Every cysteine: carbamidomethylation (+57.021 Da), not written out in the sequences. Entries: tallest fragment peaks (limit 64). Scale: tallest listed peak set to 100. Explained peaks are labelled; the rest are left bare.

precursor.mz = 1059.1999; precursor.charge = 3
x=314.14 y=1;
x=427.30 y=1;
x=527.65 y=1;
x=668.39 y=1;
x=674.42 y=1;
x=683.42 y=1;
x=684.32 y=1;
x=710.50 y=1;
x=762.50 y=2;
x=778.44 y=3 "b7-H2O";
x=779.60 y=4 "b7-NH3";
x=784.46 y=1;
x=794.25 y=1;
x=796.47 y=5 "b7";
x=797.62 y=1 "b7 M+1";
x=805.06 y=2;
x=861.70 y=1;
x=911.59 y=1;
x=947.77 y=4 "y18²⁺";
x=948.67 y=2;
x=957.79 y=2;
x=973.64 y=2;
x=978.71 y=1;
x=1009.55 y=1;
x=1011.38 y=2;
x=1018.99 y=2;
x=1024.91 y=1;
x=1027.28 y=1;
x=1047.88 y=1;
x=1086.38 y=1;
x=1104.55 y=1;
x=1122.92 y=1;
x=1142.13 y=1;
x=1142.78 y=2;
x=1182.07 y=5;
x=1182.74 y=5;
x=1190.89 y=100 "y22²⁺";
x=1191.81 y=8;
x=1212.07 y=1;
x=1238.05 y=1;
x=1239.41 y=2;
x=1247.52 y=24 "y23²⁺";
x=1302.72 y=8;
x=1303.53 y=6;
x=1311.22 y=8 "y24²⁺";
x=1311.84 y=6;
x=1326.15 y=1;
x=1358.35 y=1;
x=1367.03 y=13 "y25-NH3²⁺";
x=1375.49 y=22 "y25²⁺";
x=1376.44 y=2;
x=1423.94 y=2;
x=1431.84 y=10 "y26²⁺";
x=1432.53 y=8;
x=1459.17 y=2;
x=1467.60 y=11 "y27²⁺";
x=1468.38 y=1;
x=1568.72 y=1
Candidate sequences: {"NQALQQLPNFQTALNAANNEANK[Label:13C(6)15N(2)]FGSNNK[Label:13C(6)15N(2)]": "secure, 99%"}
Modifications: a heavy SILAC label on K23 and a heavy SILAC label on K29
Error: +0.0 ppm
Matched intensity: 67%
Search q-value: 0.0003
From protein: Uncharacterized protein (NWMN_2270, A0A0H3KA57)
Protein positions: 132-160
Measured neutral mass: 3174.578 Da
Order taken from the database: N1-Q2, P8-Q11, T12-K29

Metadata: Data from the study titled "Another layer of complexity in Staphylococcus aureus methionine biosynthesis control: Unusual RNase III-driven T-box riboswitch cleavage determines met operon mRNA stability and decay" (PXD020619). The sample derives from Staphylococcus aureus subsp. aureus str. Newman. The peptides result from digestion with trypsin. Fragment m/z values are accurate only to about 0.5.